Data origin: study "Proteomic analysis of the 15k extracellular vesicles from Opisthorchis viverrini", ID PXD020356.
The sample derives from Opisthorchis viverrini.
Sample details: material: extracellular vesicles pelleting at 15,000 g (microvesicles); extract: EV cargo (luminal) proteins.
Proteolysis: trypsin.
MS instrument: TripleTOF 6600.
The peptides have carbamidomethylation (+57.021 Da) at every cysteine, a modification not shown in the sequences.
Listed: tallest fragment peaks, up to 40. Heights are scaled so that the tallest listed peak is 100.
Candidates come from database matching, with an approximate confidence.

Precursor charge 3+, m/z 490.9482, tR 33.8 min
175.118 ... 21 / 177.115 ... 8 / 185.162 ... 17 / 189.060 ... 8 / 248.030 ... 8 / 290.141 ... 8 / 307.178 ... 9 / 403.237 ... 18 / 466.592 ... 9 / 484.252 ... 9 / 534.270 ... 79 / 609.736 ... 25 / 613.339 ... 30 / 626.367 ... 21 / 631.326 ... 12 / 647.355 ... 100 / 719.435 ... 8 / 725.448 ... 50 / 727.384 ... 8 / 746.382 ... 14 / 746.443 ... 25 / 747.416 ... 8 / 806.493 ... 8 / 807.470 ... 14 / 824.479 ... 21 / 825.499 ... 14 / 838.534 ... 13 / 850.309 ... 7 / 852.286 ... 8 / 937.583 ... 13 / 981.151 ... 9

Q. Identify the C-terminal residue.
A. Arginine, symbol R.

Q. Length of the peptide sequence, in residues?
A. 12 residues in total.

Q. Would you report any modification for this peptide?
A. No.

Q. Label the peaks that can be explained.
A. 175.118 -> y1+ +R; 290.141 -> y2+ +D; 403.237 -> y3+ +I; 534.270 -> y4+ +M; 647.355 -> y5+ +L; 626.367 -> b5+; 725.448 -> b6+ +V; 937.583 -> b8+ +VL; 806.493 -> b7-H2O+; 807.470 -> b7-NH3+

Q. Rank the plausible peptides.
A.
1. WKPTLVVLMIDR | fairly high

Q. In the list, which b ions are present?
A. b5, b6 and b8.

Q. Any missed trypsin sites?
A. Zero missed sites.